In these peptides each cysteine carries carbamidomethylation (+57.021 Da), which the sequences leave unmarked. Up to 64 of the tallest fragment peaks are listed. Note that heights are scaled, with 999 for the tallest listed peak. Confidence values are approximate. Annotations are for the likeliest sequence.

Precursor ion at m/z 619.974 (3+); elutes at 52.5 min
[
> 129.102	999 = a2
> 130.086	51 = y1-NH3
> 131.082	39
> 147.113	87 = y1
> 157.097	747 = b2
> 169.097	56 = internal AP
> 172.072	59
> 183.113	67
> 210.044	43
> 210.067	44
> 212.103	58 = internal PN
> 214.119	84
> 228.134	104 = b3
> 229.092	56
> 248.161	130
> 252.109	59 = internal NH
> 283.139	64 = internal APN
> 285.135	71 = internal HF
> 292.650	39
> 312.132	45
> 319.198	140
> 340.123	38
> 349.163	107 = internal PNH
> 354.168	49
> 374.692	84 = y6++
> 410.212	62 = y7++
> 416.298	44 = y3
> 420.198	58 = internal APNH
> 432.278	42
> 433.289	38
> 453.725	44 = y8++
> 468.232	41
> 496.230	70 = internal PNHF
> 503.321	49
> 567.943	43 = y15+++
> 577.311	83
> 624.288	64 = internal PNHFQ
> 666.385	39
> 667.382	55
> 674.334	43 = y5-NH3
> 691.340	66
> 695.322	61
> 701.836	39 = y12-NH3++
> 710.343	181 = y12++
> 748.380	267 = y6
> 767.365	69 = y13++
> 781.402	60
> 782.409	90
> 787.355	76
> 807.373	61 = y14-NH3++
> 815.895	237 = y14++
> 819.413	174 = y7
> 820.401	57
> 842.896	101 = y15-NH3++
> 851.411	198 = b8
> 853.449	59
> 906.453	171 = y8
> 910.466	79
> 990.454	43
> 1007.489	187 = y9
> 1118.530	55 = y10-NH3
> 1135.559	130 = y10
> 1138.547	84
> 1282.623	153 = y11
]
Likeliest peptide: GVAPNHFQTSAGN(deam)CLRK (confidence 80%)
Measured neutral mass: 1856.900 Da

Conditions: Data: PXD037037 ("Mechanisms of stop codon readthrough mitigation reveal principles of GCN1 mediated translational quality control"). Species in the dataset: Caenorhabditis elegans and Homo sapiens. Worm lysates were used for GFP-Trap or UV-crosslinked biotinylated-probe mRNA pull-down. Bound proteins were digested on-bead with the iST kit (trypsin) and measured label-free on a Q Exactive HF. Proteins were digested with trypsin. How were the spectra acquired? On Q Exactive HF, using HCD.